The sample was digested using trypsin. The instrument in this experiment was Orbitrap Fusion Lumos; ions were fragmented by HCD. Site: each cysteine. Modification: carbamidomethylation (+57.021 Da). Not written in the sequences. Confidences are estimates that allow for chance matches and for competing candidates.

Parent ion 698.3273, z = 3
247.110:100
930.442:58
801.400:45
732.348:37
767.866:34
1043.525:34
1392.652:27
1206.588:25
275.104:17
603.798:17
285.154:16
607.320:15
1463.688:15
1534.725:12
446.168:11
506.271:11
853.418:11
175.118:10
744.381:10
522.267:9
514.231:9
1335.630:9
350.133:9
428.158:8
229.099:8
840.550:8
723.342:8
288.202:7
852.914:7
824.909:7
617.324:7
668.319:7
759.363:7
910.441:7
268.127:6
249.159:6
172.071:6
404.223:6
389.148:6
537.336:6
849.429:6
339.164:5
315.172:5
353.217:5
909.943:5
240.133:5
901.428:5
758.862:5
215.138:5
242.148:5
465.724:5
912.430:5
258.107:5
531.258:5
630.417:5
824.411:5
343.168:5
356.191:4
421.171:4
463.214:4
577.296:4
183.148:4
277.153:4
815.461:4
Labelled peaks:
| m/z | ion |
|---|---|
| 175.118 | y1 |
| 288.202 | y2 |
| 506.271 | y4 |
| 607.320 | y5 |
| 744.381 | y6 |
| 801.400 | y7 |
| 930.442 | y8 |
| 465.724 | y8^2+ |
| 1043.525 | y9 |
| 522.267 | y9^2+ |
| 1206.588 | y10 |
| 603.798 | y10^2+ |
| 1335.630 | y11 |
| 668.319 | y11^2+ |
| 1392.652 | y12 |
| 1463.688 | y13 |
| 732.348 | y13^2+ |
| 1534.725 | y14 |
| 767.866 | y14^2+ |
| 824.411 | y15^2+ |
| 852.914 | y16^2+ |
| 389.148 | b3 |
| 446.168 | b4 |
| 912.430 | y8-H2O |
| 723.342 | y13-H2O^2+ |
| 758.862 | y14-H2O^2+ |
| 901.428 | y17-H2O^2+ |
| 428.158 | b4-H2O |
| 242.148 | int(GLA) |
| 249.159 | int(YL-CO) |
| 258.107 | int(AGE) |
| 277.153 | int(YL) |
| 350.133 | int(GEY) |
| 421.171 | int(AGEY) |
| 463.214 | int(GEYL) |
| 759.363 | y14-H2O^2+ iso1 |
| 824.909 | y15^2+ iso1 |
| 853.418 | y16^2+ iso1 |
Match: CLN[Deamidated]GLAAGEYLEGHTSMIR (0.30)
Precursor neutral mass: 2091.960 Da